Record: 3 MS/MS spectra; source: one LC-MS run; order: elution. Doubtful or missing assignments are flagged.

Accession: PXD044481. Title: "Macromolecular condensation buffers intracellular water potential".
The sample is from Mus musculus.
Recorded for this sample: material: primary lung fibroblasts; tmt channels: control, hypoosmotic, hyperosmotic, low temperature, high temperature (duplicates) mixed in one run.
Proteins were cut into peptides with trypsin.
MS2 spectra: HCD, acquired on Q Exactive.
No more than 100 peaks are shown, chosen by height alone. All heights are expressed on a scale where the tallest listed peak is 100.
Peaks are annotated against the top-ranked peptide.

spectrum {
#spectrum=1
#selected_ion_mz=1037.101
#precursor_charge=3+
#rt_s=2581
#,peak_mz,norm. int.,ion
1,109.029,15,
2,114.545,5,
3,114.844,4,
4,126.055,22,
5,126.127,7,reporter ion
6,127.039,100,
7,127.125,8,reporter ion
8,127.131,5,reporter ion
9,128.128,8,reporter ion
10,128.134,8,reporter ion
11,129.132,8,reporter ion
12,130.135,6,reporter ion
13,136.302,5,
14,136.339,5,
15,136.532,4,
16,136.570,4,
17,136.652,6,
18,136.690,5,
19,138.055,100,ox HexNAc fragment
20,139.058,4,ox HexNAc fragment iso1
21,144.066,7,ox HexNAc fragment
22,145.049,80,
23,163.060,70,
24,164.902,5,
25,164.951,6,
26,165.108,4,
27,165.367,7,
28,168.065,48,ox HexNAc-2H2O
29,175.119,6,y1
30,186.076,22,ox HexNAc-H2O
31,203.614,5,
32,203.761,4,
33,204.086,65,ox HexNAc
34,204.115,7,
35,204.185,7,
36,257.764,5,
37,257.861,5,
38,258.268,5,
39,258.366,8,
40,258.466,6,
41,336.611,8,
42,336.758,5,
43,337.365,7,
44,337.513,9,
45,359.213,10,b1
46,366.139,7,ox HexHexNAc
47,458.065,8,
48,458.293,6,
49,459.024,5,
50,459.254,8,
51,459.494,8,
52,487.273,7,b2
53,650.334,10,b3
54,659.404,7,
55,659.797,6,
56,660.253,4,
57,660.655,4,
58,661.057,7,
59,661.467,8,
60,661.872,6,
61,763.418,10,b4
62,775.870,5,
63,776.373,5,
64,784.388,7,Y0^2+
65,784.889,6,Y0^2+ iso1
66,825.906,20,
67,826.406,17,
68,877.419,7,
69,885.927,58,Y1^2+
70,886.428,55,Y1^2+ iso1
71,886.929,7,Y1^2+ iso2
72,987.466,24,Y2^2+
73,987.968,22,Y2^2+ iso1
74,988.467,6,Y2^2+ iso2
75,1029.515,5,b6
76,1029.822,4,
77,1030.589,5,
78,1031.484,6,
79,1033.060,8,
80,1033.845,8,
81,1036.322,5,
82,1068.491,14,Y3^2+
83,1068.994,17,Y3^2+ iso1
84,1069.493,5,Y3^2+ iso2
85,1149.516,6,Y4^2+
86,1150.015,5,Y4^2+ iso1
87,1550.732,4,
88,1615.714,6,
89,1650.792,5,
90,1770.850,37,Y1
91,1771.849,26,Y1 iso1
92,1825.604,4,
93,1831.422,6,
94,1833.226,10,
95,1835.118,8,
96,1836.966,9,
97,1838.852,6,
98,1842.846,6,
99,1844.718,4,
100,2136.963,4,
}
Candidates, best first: {"(tmt)-EQYIHEN(HexNAc2Hex7)YSR isolated at M+1": 0.90}

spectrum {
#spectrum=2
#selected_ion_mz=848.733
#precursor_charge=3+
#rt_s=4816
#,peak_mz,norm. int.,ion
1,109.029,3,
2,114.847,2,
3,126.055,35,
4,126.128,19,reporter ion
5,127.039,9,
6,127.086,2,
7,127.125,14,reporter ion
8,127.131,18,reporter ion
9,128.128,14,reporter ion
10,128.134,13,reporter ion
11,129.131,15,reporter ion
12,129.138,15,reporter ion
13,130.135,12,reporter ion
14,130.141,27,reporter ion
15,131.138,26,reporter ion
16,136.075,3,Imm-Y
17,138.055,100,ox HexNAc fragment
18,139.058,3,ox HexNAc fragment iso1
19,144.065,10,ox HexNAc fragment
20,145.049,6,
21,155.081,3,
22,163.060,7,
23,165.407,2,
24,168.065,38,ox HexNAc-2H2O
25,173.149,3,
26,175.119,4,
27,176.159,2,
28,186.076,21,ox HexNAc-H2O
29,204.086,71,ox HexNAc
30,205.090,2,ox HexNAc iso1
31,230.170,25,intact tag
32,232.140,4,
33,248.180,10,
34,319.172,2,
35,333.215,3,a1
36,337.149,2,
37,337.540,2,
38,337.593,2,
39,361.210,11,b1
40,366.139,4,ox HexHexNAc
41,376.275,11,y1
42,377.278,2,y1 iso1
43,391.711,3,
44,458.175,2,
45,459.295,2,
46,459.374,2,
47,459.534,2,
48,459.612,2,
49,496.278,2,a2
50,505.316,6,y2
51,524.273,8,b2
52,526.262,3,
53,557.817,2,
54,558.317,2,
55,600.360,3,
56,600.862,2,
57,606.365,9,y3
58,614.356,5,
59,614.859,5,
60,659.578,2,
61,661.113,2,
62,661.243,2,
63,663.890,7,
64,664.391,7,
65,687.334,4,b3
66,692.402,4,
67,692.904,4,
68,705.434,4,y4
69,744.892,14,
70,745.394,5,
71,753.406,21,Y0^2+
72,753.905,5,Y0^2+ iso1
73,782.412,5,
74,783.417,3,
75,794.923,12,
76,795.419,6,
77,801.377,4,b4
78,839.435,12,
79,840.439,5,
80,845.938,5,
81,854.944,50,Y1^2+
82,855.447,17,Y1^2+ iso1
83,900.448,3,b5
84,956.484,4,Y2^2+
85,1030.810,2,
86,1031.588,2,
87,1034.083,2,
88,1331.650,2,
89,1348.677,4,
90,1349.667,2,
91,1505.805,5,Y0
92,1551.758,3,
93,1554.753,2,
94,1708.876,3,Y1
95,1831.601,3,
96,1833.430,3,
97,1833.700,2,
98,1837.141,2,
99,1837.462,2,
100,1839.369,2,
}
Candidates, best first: {"(tmt)-MYYNVTEK(tmt) plus an N-glycan near 1038 Da; its composition is open": 0.90}

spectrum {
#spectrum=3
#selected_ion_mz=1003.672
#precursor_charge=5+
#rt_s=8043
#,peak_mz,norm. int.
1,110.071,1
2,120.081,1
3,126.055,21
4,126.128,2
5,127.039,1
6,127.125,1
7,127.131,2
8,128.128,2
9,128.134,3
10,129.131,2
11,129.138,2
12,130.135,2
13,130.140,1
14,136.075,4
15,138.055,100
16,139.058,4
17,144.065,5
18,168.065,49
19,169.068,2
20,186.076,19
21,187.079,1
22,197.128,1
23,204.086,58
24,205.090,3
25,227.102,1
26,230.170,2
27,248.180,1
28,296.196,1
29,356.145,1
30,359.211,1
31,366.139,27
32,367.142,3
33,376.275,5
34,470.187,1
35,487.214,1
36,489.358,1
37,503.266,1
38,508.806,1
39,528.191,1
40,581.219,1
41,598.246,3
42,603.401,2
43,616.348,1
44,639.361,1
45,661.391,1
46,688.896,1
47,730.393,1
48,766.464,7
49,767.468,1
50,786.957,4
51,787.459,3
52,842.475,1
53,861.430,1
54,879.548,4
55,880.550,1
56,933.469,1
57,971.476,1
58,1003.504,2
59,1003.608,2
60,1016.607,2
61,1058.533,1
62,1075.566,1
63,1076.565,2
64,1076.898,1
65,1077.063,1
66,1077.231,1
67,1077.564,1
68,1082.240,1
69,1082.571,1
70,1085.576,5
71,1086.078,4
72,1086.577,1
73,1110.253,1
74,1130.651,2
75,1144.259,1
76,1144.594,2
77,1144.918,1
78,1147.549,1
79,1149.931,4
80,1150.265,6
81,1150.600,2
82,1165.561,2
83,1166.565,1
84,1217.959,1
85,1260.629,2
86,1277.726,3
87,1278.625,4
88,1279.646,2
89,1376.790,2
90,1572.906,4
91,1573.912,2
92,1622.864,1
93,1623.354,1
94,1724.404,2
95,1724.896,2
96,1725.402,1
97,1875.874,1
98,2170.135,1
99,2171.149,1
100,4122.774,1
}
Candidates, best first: not identified